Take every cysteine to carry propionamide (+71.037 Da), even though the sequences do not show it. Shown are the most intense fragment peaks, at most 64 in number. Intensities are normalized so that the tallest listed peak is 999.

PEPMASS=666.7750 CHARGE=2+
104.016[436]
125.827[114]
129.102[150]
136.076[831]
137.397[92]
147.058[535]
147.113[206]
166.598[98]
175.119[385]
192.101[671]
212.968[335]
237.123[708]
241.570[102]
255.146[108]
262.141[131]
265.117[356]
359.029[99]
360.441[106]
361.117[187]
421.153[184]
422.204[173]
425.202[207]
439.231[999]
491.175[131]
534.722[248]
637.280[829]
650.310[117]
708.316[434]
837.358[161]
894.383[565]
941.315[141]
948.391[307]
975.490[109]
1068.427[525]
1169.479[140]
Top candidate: YTCGEAPDYDK (secure, 99%)
Mods: only the fixed ones; Theoretical neutral mass: 1331.5340 Da; Precursor mass error: +1.1 ppm; Bond coverage: 9 of 10; Protein: Glutathione S-transferase (GSTM3, Q2KIV8); Position in protein: 37-47; Species: Bos taurus
Annotation:
104.016[436] unassigned
125.827[114] unassigned
129.102[150] y(1)-H2O+
136.076[831] immonium Y
137.397[92] unassigned
147.058[535] unassigned
147.113[206] y(1)+
166.598[98] unassigned
175.119[385] unassigned
192.101[671] unassigned
212.968[335] unassigned
237.123[708] a(2)+
241.570[102] unassigned
255.146[108] unassigned
262.141[131] y(2)+
265.117[356] b(2)+
359.029[99] unassigned
360.441[106] unassigned
361.117[187] int CGE
421.153[184] b(3)-H2O+
422.204[173] unassigned
425.202[207] y(3)+
439.231[999] unassigned
491.175[131] int PDYD
534.722[248] y(9)++
637.280[829] y(5)+
650.310[117] unassigned
708.316[434] y(6)+
837.358[161] y(7)+
894.383[565] y(8)+
941.315[141] unassigned
948.391[307] unassigned
975.490[109] unassigned
1068.427[525] y(9)+
1169.479[140] y(10)+

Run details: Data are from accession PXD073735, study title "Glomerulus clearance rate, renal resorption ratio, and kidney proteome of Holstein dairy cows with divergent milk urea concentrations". The sample was sourced from Bos taurus. Sample details: strain: German Holstein; material: kidney cortex and medulla; medium: total mixed ration, 15% crude protein. The enzyme used for digestion was trypsin. Recorded on Q Exactive HF.